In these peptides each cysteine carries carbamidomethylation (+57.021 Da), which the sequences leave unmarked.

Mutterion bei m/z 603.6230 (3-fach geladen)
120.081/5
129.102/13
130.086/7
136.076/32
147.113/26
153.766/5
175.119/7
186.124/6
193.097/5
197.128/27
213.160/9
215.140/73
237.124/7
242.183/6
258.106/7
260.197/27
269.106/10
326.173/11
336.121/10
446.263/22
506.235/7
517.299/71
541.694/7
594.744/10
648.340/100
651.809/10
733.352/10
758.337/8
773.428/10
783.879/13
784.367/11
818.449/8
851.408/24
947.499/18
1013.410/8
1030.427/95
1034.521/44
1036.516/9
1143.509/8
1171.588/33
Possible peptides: {"ELTYMHSEGIMAGELK": "firm"}
Modified residues: none | Theoretical neutral mass: 1807.8485 Da | Precursor mass error: -0.7 ppm | Matched intensity: 77% | Residues the ladder does not order: E1-L2, G9-I10, G13-E14
Annotation:
120.081/5 [n/a]
129.102/13 [y1-H2O+]
130.086/7 [y1-NH3+]
136.076/32 [imm. Y]
147.113/26 [y1+]
153.766/5 [n/a]
175.119/7 [n/a]
186.124/6 [n/a]
193.097/5 [n/a]
197.128/27 [n/a]
213.160/9 [n/a]
215.140/73 [a2+]
237.124/7 [n/a]
242.183/6 [n/a]
258.106/7 [n/a]
260.197/27 [y2+]
269.106/10 [internal MH]
326.173/11 [b3-H2O+]
336.121/10 [n/a]
446.263/22 [y4+]
506.235/7 [n/a]
517.299/71 [y5+]
541.694/7 [n/a]
594.744/10 [n/a]
648.340/100 [y6+]
651.809/10 [y12++]
733.352/10 [y13++]
758.337/8 [n/a]
773.428/10 [n/a]
783.879/13 [y14++]
784.367/11 [n/a]
818.449/8 [y8+]
851.408/24 [n/a]
947.499/18 [y9+]
1013.410/8 [n/a]
1030.427/95 [b9-H2O+]
1034.521/44 [y10+]
1036.516/9 [n/a]
1143.509/8 [b10-H2O+]
1171.588/33 [y11+]

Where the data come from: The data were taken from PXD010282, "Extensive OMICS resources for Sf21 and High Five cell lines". The study's record names Spodoptera frugiperda and Trichoplusia ni. Sample conditions: strain: High Five; material: cells; extract: tryptic peptides, high pH reversed-phase prefractionated; method: MaxQuant Andromeda peak list, HCD FTMS. The digestion used trypsin. The peak lists were processed by MaxQuant, which moves fragments of known charge to their 1+ m/z.